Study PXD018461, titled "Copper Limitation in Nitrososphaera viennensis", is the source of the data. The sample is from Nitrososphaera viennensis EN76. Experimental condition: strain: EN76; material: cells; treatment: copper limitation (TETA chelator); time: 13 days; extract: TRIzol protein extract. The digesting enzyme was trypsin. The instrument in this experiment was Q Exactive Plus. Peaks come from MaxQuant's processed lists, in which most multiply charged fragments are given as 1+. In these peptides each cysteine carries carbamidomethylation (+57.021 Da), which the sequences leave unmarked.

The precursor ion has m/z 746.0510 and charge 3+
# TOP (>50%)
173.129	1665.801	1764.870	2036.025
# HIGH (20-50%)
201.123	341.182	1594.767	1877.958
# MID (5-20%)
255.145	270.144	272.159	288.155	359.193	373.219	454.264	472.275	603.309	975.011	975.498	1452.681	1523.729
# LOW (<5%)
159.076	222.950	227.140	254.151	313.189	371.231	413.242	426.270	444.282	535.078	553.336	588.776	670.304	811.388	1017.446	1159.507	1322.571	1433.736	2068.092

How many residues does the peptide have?
Residues: 21.

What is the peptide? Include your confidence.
{"SISALVAAALYAACRDTETPR": 0.99}

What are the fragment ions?
y3 373.219 | y5 603.309 | y10++ 588.776 | y11++ 670.304 | y12 1452.681 | y13 1523.729 | y14 1594.767 | y15 1665.801 | y16 1764.870 | y17 1877.958 | y19 2036.025 | b2 201.123 | b3 288.155 | b4 359.193 | b5 472.275 | y2-NH3 255.145 | y8-NH3 1017.446 | y10-NH3 1159.507 | y11-NH3 1322.571 | b3-H2O 270.144 | b4-H2O 341.182 | b5-H2O 454.264 | b6-H2O 553.336 | a2 173.129 | a5 444.282 | internal SA 159.076 | internal ISA-H2O 254.151 | internal ISA 272.159 | internal VAAA 313.189 | internal SALV 371.231

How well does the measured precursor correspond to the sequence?
With a calculated m/z of 746.0512, the error comes to -0.3 ppm.

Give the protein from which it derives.
Transcription initiation factor IIB (tfb1, A0A060HC45), residues 161 to 181.

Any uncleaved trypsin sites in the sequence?
missed=1; after R15.

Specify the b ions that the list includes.
b2, b3, b4 and b5.